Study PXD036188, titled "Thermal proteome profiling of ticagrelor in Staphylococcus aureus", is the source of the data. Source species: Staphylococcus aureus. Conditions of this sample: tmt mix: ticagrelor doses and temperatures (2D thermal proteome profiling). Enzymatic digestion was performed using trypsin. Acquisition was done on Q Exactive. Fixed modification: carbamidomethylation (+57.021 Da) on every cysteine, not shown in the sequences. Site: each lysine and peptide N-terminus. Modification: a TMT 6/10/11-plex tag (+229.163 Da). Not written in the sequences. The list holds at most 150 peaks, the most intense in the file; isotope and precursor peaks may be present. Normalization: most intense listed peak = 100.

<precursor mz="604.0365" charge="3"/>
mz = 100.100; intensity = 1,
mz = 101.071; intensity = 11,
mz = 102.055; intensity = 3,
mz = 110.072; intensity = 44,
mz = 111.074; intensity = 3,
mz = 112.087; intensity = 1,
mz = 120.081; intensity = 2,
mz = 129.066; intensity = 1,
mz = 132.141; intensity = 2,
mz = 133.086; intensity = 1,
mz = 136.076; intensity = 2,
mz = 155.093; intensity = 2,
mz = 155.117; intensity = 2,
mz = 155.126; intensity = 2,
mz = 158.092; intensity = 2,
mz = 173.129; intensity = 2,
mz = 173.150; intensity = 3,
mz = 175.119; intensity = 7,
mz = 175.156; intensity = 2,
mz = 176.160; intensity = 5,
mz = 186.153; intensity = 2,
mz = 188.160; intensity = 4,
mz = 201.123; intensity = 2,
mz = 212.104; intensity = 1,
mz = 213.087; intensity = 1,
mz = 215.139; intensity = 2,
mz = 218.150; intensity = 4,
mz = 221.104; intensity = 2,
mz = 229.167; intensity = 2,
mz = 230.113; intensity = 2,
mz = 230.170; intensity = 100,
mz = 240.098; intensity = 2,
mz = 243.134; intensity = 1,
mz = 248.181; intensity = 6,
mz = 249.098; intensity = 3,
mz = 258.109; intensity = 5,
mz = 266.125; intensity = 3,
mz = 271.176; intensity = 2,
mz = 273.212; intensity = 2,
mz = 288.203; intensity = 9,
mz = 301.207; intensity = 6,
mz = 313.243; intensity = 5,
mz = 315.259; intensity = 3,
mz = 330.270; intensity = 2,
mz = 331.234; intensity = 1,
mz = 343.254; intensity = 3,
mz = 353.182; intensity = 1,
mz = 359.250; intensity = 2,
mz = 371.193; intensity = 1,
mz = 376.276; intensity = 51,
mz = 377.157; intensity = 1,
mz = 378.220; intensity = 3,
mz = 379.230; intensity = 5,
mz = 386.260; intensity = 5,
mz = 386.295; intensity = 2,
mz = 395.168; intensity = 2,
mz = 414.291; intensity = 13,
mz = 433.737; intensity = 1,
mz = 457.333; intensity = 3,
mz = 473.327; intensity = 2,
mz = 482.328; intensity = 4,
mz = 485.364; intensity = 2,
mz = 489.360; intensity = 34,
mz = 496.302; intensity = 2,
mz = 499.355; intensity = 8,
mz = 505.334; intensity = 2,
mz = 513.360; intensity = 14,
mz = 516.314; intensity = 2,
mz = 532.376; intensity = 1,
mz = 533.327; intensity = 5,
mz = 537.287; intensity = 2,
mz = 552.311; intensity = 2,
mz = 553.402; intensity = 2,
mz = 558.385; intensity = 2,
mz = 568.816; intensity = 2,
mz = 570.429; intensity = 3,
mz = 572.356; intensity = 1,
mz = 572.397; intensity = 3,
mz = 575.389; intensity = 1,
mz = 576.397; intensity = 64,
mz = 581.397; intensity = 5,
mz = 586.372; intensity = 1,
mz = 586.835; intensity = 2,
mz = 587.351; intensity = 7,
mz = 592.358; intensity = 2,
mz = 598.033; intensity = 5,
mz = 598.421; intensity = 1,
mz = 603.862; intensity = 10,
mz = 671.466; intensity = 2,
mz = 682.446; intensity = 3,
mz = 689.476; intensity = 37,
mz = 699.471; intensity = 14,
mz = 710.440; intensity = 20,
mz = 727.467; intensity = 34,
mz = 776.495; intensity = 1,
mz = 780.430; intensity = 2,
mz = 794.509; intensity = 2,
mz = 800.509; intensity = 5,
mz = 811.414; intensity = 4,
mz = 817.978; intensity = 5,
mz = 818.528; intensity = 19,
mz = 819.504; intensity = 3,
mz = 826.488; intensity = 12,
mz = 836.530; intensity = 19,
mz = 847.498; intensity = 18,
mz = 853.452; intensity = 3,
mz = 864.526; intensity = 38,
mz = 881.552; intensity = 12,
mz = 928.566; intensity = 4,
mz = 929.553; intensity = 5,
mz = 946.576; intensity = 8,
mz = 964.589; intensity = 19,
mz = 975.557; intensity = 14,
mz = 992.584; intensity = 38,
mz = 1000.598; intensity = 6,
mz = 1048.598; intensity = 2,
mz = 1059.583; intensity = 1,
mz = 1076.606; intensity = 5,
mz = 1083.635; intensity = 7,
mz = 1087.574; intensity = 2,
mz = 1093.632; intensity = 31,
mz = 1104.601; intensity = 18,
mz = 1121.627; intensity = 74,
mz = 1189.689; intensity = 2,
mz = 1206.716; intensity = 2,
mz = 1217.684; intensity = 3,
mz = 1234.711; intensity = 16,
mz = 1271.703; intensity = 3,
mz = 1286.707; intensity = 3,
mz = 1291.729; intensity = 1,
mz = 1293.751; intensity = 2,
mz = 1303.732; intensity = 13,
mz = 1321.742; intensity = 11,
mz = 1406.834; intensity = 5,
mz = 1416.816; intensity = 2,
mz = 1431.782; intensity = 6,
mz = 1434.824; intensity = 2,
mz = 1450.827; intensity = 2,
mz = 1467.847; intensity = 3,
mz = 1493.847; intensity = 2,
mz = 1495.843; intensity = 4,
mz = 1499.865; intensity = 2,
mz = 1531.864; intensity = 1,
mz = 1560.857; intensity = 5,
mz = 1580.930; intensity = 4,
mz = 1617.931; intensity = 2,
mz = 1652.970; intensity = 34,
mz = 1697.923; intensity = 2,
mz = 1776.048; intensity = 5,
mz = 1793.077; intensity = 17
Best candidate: IRVEHQEISLK (prob. 0.99)
Molecular formula: C75[13C]8H142N20[15N]2O22
Error: -0.1 ppm
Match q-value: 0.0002
Protein: Probable cell division protein WhiA (whiA, Q7A2U9)
Protein's organism: Staphylococcus aureus
Order not shown by the fragments: none
Peak annotations: y1 = 376.276 | y2 = 489.360 | y3 = 576.397 | y4 = 689.476 | y6 = 946.576 | y7 = 1083.635 | y10 = 1467.847 | b1 = 343.254 | b2 = 499.355 | b3 = 598.421 | b4 = 727.467 | b5 = 864.526 | b6 = 992.584 | b7 = 1121.627 | b8 = 1234.711 | b9 = 1321.742 | b10 = 1434.824 | y1-NH3 = 359.250 | y3-H2O = 558.385 | y4-H2O = 671.466 | y5-H2O = 800.509 | y6-H2O = 928.566 | y6-NH3 = 929.553 | y10-NH3 = 1450.827 | b2-NH3 = 482.328 | b3-NH3 = 581.397 | b4-NH3 = 710.440 | b5-NH3 = 847.498 | b6-NH3 = 975.557 | b7-NH3 = 1104.601 | b7-H2O++ = 552.311 | b8-NH3 = 1217.684 | b9-H2O = 1303.732 | b10-H2O = 1416.816 | a1 = 315.259 | a3 = 570.429 | a4 = 699.471 | a5 = 836.530 | a6 = 964.589 | a7 = 1093.632 | a8 = 1206.716 | a9 = 1293.751 | a10 = 1406.834 | parent-H2O+++ = 598.033 | internal IS-CO = 173.129 | internal IS = 201.123 | internal EI-CO = 215.139 | internal QE-CO = 230.113 | internal QE-H2O = 240.098 | internal EI = 243.134 | internal QE = 258.109 | internal HQ = 266.125 | internal QEI-H2O = 353.182 | internal QEI = 371.193 | internal EHQ-H2O = 377.157 | internal EHQ = 395.168 | immonium Q = 101.071 | immonium E = 102.055 | immonium H = 110.072 | immonium R-NH3 = 112.087 | whole tag = 230.170 | immonium H M+1 = 111.074